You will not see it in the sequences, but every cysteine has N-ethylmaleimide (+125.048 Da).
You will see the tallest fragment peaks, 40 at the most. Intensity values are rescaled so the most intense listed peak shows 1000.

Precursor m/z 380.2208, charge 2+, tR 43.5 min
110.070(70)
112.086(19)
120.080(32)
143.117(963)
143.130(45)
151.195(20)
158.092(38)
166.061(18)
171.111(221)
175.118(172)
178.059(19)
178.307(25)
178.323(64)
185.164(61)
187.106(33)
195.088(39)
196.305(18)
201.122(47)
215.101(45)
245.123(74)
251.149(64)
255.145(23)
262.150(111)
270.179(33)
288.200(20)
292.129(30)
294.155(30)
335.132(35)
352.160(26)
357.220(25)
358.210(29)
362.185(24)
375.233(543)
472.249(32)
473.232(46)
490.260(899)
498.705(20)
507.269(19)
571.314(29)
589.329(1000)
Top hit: GLVDLSR
Posterior probability: 99%
Not ruled out: none
Mods: none
Precursor mass error: -2.1 ppm
Intensity explained: 86%
Bonds covered: 5 of 6
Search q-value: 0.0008
Protein: Mediator of RNA polymerase II transcription subunit 18 (AAT19DRAFT_11291, A0A2S9ZXS3)
Location: 213-219
Neutral mass: 758.427 Da
Fragment assignments: 112.086: R-NH3 immonium | 143.117: a2 | 158.092: y1-NH3 | 171.111: b2 | 175.118: y1 | 187.106: int VD-CO | 201.122: int LS | 215.101: int VD | 245.123: y2-NH3 | 262.150: y2 | 270.179: b3 | 357.220: y3-H2O | 358.210: y3-NH3 | 375.233: y3 | 472.249: y4-H2O | 473.232: y4-NH3 | 490.260: y4 | 571.314: y5-H2O | 589.329: y5

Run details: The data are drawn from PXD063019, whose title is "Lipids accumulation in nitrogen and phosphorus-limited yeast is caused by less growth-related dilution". Species listed for the study: Yarrowia lipolytica and Rhodotorula toruloides. Sample details: strain: IFO0880; material: cells; method: label-free data-dependent acquisition, Orbitrap Fusion Lumos. Digested with trypsin. Which fragmentation method? HCD.